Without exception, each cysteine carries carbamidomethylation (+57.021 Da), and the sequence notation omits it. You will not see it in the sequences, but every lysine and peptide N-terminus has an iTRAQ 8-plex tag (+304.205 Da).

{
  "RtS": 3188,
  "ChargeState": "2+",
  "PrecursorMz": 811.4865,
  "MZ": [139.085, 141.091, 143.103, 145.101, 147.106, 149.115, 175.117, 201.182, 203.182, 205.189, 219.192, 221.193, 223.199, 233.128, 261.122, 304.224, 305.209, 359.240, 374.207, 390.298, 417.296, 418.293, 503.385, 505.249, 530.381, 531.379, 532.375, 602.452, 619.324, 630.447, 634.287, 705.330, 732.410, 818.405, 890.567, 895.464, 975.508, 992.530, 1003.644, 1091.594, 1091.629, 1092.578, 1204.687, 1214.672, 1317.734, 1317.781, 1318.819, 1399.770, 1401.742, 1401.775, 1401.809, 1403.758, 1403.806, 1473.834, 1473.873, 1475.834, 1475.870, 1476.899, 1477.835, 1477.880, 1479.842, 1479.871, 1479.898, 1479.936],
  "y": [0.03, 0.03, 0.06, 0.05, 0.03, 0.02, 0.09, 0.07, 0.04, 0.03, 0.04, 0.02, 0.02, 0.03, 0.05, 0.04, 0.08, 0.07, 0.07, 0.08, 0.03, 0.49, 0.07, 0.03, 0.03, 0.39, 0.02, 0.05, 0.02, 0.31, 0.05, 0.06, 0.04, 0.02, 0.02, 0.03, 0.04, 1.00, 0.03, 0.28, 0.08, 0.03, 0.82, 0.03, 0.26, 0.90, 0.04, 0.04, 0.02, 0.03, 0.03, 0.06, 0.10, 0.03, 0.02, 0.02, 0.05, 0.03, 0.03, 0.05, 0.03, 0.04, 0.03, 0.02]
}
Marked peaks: 175.117 = y(1) +R, 359.240 = y(3) +AI, 619.324 = y(5) +ME, 732.410 = y(6) +L, 895.464 = y(7) +Y, 992.530 = y(8) +P, 1091.594 = y(9) +V, 1204.687 = y(10) +L, 418.293 = b(1) +L, 531.379 = b(2) +L, 630.447 = b(3) +V, 890.567 = b(5) +PY, 1003.644 = b(6) +L, 975.508 = y(8)-NH3, 390.298 = a(1), 503.385 = a(2), 602.452 = a(3), 233.128 = internal PY-CO, 261.122 = internal PY, 374.207 = internal PYL, 505.249 = internal PYLM, 634.287 = internal PYLME, 705.330 = internal PYLMEA
Leading candidate: LLVPYLMEAIR
How sure: secure
Modified residues: only the fixed ones
Theoretical neutral mass: 1620.9580 Da
Explained intensity: 61%
Cleavages seen: 8 of 10
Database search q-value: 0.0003
Source protein: 3-hydroxyacyl-CoA dehydrogenase (HADH, A0ABI7YAW0)
Location: 228-238
Organism: Felis catus
Precursor neutral mass: 1620.958 Da

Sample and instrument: The sample originates from Felis catus. The sample: time: 7 days post-infection. The proteins were cleaved with trypsin. MS used: TripleTOF 5600.